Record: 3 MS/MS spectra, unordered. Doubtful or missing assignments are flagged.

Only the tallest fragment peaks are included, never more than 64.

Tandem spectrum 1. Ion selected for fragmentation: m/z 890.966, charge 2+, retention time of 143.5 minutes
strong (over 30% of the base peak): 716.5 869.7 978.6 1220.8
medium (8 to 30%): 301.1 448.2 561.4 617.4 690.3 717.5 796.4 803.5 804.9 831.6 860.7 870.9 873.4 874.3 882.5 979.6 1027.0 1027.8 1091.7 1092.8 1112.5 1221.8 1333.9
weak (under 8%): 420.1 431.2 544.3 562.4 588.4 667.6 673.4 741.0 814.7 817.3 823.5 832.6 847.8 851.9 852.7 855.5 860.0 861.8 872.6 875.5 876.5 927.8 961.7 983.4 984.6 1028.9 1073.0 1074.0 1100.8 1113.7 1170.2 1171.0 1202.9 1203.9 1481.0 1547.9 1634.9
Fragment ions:
  301.1 b2
  431.2 b3-NH3
  448.2 b3
  544.3 b4-NH3
  561.4 b4
  562.4 b4 isotope
  617.4 y5
  667.6 y11^2+
  673.4 b5-NH3
  690.3 b5
  716.5 y6
  717.5 y6 isotope
  741.0 y12^2+
  803.5 b6
  804.9 y13^2+
  831.6 y7
  832.6 y7 isotope
  961.7 y8-NH3
  978.6 y8
  979.6 y8 isotope
  1091.7 y9
  1092.8 y9 isotope
  1202.9 y10-H2O
  1220.8 y10
  1221.8 y10 isotope
  1333.9 y11
  1481.0 y12
  1547.9 b12
  1634.9 b13
Best hit: [Carbamyl]-EQFIEIFDVNRLSK
ID confidence: 90%

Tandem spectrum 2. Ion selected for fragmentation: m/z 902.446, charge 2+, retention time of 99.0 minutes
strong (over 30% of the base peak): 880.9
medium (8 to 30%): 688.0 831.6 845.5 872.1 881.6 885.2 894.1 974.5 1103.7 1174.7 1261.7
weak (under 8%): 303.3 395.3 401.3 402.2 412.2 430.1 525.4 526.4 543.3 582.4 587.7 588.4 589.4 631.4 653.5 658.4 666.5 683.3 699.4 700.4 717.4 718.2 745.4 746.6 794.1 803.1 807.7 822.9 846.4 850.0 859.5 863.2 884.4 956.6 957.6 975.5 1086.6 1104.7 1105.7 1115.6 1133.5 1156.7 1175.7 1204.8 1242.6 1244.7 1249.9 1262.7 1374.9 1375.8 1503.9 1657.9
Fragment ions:
  303.3 y2
  412.2 b4-H2O
  525.4 b5-H2O
  588.4 y4
  589.4 y4 isotope
  631.4 y10^2+
  683.3 b7-H2O
  688.0 y11^2+
  700.4 y5-NH3
  717.4 y5
  794.1 y13-H2O^2+
  803.1 y13^2+
  831.6 y14^2+
  845.5 y6
  846.4 y6 isotope
  957.6 y7-NH3
  974.5 y7
  975.5 y7 isotope
  1103.7 y8
  1104.7 y8 isotope
  1156.7 y9-H2O
  1174.7 y9
  1175.7 y9 isotope
  1261.7 y10
  1262.7 y10 isotope
  1374.9 y11
  1375.8 y11 isotope
  1657.9 b14
Best hit: [Carbamyl]-VGTELSAEEQEWVRK
ID confidence: 80%

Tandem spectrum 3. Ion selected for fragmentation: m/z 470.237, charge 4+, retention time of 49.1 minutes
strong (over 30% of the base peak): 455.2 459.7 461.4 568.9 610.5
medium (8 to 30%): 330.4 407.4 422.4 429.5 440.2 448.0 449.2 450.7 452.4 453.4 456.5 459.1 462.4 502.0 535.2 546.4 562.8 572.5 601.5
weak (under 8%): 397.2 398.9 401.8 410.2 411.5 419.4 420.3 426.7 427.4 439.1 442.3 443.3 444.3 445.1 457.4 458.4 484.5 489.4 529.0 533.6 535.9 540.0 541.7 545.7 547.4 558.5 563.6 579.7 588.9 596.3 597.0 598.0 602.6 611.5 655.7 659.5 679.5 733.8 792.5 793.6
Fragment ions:
  330.4 y6^2+
  407.4 b10^3+
  456.5 y8^2+ or y12^3+
  459.1 y4
  535.2 y14^3+
  546.4 y5
  547.4 y5 isotope
  568.9 y15^3+
  601.5 b10-H2O^2+
  610.5 b10^2+
  659.5 y6
Best hit: [Carbamyl]-MTHVLRGEDHISNTPK
ID confidence: 60%

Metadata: Organism of origin: Bacillus subtilis subsp. subtilis str. 168. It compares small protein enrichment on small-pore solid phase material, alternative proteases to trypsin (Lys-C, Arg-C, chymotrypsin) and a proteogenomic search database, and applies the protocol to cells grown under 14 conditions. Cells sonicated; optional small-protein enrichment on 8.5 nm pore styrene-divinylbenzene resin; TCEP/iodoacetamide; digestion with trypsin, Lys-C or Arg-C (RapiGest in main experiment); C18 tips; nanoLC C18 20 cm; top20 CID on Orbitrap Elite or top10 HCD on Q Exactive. The sample: strain: 168 trp+; material: cells; extract: Lys-C digest; method: LTQ Orbitrap Elite, CID. Digestion was done with trypsin. Ion dissociation was performed by CID. MS2 resolution: low (0.5 m/z tolerance).